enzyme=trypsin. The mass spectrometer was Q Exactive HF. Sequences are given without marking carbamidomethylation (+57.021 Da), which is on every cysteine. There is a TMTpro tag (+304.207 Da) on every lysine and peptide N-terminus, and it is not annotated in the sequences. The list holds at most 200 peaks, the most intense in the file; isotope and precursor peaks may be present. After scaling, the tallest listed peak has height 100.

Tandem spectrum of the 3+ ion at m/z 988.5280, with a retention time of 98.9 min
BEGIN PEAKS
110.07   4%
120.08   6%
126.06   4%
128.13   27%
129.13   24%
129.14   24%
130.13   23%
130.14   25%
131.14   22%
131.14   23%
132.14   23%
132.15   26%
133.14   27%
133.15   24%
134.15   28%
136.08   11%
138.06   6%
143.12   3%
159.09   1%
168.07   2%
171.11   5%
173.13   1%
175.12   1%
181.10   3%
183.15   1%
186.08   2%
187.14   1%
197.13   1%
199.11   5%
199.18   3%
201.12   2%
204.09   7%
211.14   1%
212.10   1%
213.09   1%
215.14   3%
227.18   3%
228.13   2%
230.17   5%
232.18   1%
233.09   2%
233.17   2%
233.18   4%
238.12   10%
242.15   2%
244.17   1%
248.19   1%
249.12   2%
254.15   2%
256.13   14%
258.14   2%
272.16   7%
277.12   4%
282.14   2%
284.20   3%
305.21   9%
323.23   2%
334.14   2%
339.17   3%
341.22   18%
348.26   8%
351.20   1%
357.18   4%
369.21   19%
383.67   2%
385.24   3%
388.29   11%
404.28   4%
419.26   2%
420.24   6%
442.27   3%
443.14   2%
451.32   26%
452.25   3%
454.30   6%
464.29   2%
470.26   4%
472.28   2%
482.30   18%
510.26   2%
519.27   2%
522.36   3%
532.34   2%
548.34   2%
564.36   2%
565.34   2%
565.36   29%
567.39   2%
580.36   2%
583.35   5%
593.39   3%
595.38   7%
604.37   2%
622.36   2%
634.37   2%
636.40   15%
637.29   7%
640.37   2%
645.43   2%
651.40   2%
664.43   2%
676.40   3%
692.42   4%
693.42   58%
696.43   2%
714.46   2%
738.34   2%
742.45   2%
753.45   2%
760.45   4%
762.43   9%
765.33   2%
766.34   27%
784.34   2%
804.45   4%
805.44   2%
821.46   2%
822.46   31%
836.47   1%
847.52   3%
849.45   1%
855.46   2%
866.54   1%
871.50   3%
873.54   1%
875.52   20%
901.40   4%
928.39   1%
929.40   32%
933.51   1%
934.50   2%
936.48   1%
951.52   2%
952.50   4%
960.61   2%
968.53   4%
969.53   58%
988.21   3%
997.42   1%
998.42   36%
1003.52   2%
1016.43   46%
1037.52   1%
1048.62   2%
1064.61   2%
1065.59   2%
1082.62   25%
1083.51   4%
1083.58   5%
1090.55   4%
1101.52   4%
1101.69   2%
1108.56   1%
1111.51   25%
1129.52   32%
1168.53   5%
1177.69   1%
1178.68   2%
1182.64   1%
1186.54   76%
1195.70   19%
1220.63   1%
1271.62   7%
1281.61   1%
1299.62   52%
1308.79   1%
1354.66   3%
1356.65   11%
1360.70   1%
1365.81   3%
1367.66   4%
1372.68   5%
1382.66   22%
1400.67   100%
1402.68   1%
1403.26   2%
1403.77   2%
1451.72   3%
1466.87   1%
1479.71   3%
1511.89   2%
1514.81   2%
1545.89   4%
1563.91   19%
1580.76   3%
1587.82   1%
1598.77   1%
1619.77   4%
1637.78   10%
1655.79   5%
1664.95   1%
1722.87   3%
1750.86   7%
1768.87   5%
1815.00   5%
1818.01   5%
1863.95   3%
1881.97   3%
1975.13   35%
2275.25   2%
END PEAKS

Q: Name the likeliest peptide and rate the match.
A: DGCEYSLGLTPTGILIFEGANK
Certainty: 99%

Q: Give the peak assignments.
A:
mz,ion
120.08,Imm-F
128.13,reporter ion
129.13,reporter ion
129.14,reporter ion
130.13,reporter ion
130.14,reporter ion
131.14,reporter ion
131.14,reporter ion
132.14,reporter ion
132.15,reporter ion
133.14,reporter ion
133.15,reporter ion
134.15,reporter ion
136.08,Imm-Y
143.12,int. LG-CO
171.11,int. LG
173.13,int. SL-CO
181.10,int. TP-H2O
187.14,int. LT-CO
197.13,int. LT-H2O
199.11,int. TP
199.18,int. IL-CO
201.12,int. SL
215.14,int. LT
227.18,int. IL
238.12,int. PTG-H2O
249.12,int. FE-CO
254.15,int. GLT-H2O
256.13,int. PTG
258.14,int. SLG
272.16,int. GLT
277.12,int. FE
284.20,int. LGL
305.21,tag ion
334.14,int. FEG
357.18,int. TPTG
369.21,int. GLTP
385.24,int. LGLT
420.24,b1
451.32,y1
482.30,int. PTGIL
548.34,y2-NH3
565.36,y2
595.38,int. PTGILI
636.40,y3
637.29,b3
676.40,y4-NH3
693.42,y4
738.34,a4
766.34,b4
804.45,y5-H2O
805.44,y5-NH3
822.46,y5
901.40,a5
929.40,b5
951.52,y6-H2O
952.50,y6-NH3
969.53,y6
998.42,b6-H2O
1016.43,b6
1064.61,y7-H2O
1065.59,y7-NH3
1082.62,y7
1101.52,a7
1111.51,b7-H2O
1129.52,b7
1168.53,b8-H2O
1177.69,y8-H2O
1178.68,y8-NH3
1186.54,b8
1195.70,y8
1271.62,a9
1281.61,b9-H2O
1299.62,b9
1308.79,y9
1365.81,y10
1372.68,a10
1382.66,b10-H2O
1400.67,b10
1479.71,b11-H2O
1545.89,y12-H2O
1563.91,y12
1580.76,b12-H2O
1598.77,b12
1637.78,b13-H2O
1655.79,b13
1664.95,y13
1750.86,b14-H2O
1768.87,b14
1863.95,b15-H2O
1881.97,b15

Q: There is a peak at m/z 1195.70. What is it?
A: The m/z 1195.70 peak is y8, meaning the last 8 residues (LIFEGANK), charge 1+.

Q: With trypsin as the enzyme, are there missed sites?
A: No missed cleavages.

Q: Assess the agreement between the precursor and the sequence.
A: Error +0.5 ppm vs. calculated m/z 988.5275.

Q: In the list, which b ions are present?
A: b1, b3, b4, b5, b6, b7, b8, b9, b10, b12, b13, b14 and b15.